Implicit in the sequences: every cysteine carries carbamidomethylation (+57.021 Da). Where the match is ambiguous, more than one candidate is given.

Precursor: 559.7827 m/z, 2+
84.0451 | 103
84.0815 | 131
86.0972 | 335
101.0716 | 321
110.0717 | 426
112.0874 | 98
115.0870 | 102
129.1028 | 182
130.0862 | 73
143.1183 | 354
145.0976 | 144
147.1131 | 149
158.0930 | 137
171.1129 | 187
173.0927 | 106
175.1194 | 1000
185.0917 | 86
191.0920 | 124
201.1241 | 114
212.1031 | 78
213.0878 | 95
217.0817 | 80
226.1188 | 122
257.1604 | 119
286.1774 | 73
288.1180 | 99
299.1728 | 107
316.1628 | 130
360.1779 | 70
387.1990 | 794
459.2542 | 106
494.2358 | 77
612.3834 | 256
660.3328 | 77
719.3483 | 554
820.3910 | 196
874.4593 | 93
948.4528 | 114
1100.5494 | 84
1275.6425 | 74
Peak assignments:
| m/z | ion |
|---|---|
| 175.12 | y_1 |
| 494.24 | y_4 |
| 719.35 | y_6 |
| 360.18 | y_6²⁺ |
| 820.39 | y_7 |
| 948.45 | y_8 |
| 171.11 | b_2 |
| 299.17 | b_3 |
| 158.09 | y_1-NH3 |
| 143.12 | a_2 |
| 84.05 | imm(Q-NH3) |
| 101.07 | imm(Q) |
| 112.09 | imm(R-NH3) |
Sequence: AVQTPQGFDR, probability 99%
Modifications: none | Formula: C48H75N15O16 | Calculated monoisotopic mass: 1117.5516 Da | Error: -0.7 ppm | Bonds covered: 5 of 9 | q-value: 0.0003 | Protein: 2-C-methyl-D-erythritol 4-phosphate cytidylyltransferase (ispD, A0ABY3Z1L4) | Protein positions: 186-195

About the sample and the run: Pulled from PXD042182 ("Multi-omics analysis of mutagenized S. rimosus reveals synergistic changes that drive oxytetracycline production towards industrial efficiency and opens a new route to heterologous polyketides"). The sample is from Streptomyces rimosus subsp. rimosus. Experimental condition: material: cells. Proteolysis: trypsin. Measured on Q Exactive HF. Processing: isotope clusters collapsed and converted to charge 1; other peaks left as measured.